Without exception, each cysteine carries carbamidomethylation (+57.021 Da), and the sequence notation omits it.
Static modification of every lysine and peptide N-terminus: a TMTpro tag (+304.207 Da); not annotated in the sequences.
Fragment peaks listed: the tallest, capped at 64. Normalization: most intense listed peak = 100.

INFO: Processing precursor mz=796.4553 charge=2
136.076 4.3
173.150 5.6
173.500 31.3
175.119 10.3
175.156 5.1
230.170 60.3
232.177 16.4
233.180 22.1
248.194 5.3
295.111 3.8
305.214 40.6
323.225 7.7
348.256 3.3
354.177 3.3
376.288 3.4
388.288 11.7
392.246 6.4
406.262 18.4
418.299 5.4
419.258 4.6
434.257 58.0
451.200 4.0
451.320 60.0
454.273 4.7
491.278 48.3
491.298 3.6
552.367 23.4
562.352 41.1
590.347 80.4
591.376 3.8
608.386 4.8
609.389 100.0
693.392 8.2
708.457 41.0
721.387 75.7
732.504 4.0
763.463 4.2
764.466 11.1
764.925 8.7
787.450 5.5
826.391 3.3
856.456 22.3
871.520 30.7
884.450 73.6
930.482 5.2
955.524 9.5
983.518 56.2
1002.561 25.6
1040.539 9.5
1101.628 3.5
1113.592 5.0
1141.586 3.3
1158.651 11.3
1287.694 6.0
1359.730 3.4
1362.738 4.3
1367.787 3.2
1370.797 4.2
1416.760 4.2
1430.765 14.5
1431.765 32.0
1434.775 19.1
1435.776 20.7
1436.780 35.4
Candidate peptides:
  EGVMYVGTK (confident)
Mods: only the fixed ones; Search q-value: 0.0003; Taxon: Rattus norvegicus; Neutral mass: 1590.896 Da; Stretches of unproven order: none
Peak identities:
- y3, 609.389
- b3, 590.347
- b4, 721.387
- b5, 884.450
- y1, 451.320
- b1, 434.257
- b6, 983.518
- b2, 491.278
- a3, 562.352
- y4, 708.457
- intact tag, 305.214
- y5, 871.520
- y6, 1002.561
- y2, 552.367
- a5, 856.456
- a1, 406.262
- y8, 1158.651
- b7, 1040.539
- a6, 955.524
- a4, 693.392
- precursor-H2O++, 787.450
- a8, 1113.592
- imm. Y, 136.076
- internal GVMY, 451.200
- internal MY, 295.111
- y3-H2O, 591.376
- y7, 1101.628
- b8, 1141.586

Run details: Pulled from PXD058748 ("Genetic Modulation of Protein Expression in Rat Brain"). The material is from Rattus norvegicus. The sample: material: whole brain. Proteins were cut into peptides with trypsin. Recorded with HCD fragmentation (instrument: Orbitrap Fusion).